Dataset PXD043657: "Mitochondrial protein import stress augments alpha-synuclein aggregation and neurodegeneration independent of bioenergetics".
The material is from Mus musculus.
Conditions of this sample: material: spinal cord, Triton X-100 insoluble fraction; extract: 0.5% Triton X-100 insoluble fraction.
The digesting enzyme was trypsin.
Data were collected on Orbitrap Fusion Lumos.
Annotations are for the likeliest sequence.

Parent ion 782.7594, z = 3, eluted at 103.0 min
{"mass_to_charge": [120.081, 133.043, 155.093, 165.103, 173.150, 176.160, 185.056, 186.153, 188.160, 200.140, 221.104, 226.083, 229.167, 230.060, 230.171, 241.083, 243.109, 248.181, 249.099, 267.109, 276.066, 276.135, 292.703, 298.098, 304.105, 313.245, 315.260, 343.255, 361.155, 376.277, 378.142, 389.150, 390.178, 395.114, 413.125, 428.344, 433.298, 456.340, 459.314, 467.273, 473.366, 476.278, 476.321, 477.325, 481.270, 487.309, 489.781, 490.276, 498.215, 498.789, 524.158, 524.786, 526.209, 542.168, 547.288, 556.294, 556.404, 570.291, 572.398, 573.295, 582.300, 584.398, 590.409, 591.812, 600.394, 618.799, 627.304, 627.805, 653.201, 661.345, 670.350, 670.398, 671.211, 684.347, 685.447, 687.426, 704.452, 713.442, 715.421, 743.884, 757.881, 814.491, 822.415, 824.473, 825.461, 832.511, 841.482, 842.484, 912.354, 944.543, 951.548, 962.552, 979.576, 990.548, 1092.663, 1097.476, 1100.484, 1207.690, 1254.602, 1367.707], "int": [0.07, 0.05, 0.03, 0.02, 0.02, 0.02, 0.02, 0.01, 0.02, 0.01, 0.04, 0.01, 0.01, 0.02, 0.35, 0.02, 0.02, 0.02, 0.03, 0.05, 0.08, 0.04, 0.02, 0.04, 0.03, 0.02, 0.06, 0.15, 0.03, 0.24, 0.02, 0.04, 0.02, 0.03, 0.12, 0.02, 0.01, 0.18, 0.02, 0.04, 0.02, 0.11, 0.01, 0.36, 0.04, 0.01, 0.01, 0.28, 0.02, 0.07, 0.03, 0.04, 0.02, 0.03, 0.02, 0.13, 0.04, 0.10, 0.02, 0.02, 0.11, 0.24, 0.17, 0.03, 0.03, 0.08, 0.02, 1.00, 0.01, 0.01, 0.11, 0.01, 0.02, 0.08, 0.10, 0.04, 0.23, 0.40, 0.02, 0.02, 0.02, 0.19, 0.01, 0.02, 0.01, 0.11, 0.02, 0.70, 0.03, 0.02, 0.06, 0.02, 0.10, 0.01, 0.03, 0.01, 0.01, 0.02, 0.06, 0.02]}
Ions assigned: 376.277 y1, 477.325 y2, 590.409 y3, 704.452 y4, 832.511 y5, 979.576 y6, 1092.663 y7, 1207.690 y8, 343.255 b1, 456.340 b2, 584.398 b3, 713.442 b4, 842.484 b5, 490.276 b6^2, 570.291 b7^2, 1254.602 b8, 627.805 b8^2, 684.347 b9^2, 757.881 b10^2, 459.314 y2-H2O, 572.398 y3-H2O, 687.426 y4-NH3, 962.552 y6-NH3, 743.884 y10-H2O^2, 824.473 b5-H2O, 825.461 b5-NH3, 481.270 b6-H2O^2, 618.799 b8-H2O^2, 315.260 a1, 428.344 a2, 556.404 a3, 685.447 a4, 814.491 a5, 243.109 internal QN, 249.099 internal EH-H2O, 267.109 internal EH, 276.066 internal C[Carbamidomethyl]D, 276.135 internal FQ, 298.098 internal HC[Carbamidomethyl], 389.150 internal C[Carbamidomethyl]DI, 390.178 internal FQN, 413.125 internal HC[Carbamidomethyl]D, 526.209 internal HC[Carbamidomethyl]DI, 542.168 internal EHC[Carbamidomethyl]D, 120.081 imm F, 133.043 imm C(cam), 230.171 intact tag
Suggested sequence: [TMT6plex]-LLQEEHC[Carbamidomethyl]DIFQNLTK[TMT6plex]
Match confidence: high
Lower-ranked matches: none found
Chemical formula: C98[13C]8H170N24[15N]2O31S | Calculated mass: 2345.2455 Da | Share of listed intensity explained: 80% | Backbone bonds with an ion: 14 of 14 | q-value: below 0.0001 | Order not fixed by the main ion series: none